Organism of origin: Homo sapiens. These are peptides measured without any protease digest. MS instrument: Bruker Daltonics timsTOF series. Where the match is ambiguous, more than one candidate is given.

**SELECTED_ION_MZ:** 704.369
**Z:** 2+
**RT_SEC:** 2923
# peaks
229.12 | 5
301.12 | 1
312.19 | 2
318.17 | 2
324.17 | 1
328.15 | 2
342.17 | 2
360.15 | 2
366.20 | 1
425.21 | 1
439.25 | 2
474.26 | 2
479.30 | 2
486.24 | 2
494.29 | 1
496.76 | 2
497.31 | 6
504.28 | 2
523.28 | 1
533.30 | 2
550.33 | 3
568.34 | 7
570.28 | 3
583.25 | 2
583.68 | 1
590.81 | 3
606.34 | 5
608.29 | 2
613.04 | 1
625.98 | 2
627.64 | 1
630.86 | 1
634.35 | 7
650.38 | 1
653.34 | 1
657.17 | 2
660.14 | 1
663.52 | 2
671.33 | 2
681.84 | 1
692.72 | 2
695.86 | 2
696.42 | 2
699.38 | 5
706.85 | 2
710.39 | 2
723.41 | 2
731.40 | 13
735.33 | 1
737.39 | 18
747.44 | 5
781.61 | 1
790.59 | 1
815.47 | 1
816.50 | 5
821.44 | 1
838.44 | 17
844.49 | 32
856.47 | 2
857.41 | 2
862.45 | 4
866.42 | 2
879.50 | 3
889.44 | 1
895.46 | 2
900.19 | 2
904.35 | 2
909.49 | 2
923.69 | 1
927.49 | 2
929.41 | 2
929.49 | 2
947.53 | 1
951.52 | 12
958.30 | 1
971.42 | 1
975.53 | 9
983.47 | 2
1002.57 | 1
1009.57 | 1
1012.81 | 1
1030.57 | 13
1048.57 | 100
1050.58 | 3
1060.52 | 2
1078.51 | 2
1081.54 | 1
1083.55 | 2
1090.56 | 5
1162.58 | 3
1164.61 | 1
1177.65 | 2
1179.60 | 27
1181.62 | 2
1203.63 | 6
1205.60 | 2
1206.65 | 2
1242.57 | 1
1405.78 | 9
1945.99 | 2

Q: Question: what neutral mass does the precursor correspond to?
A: Taking the proton mass 1.00728 off the m/z and then multiplying by 2 gives 1406.723 Da.

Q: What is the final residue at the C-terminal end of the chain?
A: The residue is tryptophan (W).

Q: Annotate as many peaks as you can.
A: 318.17 y2 +LW | 737.39 y6 | 838.44 y7 +T | 951.52 y8 +L | 1048.57 y9 +P | 1179.60 y10 +M | 229.12 b2 +VE | 360.15 b3 +M | 570.28 b5 +PL | 671.33 b6 +T | 856.47 b8 +GK | 927.49 b9 +A | 1090.56 b10 +Y | 1203.63 b11 +L | 1030.57 y9-H2O | 1162.58 y10-NH3 | 909.49 b9-H2O | 695.86 p-NH3++ | 312.19 int. PLT | 497.31 int. PLTGK | 568.34 int. PLTGKA

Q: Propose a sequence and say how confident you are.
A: {"VEMPLTGKAYLW": "99%"}

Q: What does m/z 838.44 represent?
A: That peak, m/z 838.44, is y7: the last 7 residues (TGKAYLW), charge 1+.